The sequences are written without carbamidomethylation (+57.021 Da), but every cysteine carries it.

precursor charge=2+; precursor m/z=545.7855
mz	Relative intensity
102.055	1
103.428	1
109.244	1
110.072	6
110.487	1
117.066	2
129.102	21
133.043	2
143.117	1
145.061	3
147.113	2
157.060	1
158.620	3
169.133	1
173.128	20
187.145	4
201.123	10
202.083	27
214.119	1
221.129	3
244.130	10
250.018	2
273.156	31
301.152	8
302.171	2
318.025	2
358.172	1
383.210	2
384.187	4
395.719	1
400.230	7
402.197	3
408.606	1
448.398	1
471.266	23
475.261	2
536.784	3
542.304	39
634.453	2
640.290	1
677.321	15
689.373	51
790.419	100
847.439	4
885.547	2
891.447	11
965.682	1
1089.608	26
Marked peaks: 117.066 = a2, 145.061 = b2, 173.128 = int(VT-CO), 201.123 = int(VT), 202.083 = b3, 214.119 = int(GGV), 244.130 = y2, 273.156 = a4, 301.152 = b4, 384.187 = b5-H2O, 395.719 = y7(2+), 400.230 = y3, 402.197 = b5, 471.266 = y4, 536.784 = precursor-H2O(2+), 542.304 = y5, 689.373 = y6, 790.419 = y7, 847.439 = b9
What it could be:
1. SGGVTFAARPQ (very strong, 99%)
PTMs: none
Calculated mass: 1089.5567 Da
Mass error: -0.2 ppm
Intensity explained: 74%
Bond coverage: 8 of 10
Source protein: Large ribosomal subunit protein uL4 (rplD, P60725)
Protein positions: 80-90
Organism: Escherichia coli
Neutral mass: 1089.556 Da
Specificity: one end was not made by the enzyme
Order not fixed by the main ion series: S1-G2, P10-Q11

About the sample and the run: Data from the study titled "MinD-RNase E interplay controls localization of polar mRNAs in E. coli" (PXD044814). The biological material was derived from Escherichia coli. enzyme=trypsin. Data acquired on Q Exactive Plus. Fragment m/z values are singly charged equivalents where a charge could be assigned, and as recorded otherwise.